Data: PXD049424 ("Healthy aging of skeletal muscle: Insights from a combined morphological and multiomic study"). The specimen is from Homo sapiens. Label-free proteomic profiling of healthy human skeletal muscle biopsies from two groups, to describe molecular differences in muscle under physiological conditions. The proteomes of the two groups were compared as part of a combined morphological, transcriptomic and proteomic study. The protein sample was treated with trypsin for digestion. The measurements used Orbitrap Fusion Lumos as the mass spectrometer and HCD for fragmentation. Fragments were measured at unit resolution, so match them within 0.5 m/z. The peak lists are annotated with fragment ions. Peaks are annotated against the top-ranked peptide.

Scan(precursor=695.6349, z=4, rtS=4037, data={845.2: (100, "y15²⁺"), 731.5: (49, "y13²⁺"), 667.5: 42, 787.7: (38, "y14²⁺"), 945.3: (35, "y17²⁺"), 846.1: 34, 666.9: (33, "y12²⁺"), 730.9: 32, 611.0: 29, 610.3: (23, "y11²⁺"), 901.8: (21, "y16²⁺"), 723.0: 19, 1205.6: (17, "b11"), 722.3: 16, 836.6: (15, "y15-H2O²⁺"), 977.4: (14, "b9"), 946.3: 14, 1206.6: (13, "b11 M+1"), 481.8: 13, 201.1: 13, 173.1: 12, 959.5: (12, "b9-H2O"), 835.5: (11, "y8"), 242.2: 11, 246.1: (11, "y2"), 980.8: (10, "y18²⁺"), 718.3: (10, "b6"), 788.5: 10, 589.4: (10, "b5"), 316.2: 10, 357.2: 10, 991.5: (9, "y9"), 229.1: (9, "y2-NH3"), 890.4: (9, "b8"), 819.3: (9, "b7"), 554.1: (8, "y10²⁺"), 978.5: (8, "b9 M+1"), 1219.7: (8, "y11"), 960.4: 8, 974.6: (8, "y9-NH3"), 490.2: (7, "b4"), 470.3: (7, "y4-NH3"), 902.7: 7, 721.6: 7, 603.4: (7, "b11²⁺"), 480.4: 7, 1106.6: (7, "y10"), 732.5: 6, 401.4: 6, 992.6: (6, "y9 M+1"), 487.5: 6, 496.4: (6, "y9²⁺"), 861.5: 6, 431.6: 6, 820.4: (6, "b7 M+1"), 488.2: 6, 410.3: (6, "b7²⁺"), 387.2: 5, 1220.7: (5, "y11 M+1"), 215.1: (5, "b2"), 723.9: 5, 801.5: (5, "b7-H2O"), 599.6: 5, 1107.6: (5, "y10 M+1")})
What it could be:
#1 VDKFVETASIDIQ(deam)IIDRPGPPQIVK: 35%
#2 VDKFVETASIDIQIIDRPGPPQIVK isolated at M+1: 35%
#3 VDKFVETASIDIQIIDRPGPPQ(deam)IVK: 20%
Organism: Homo sapiens | Neutral mass: 2778.510 Da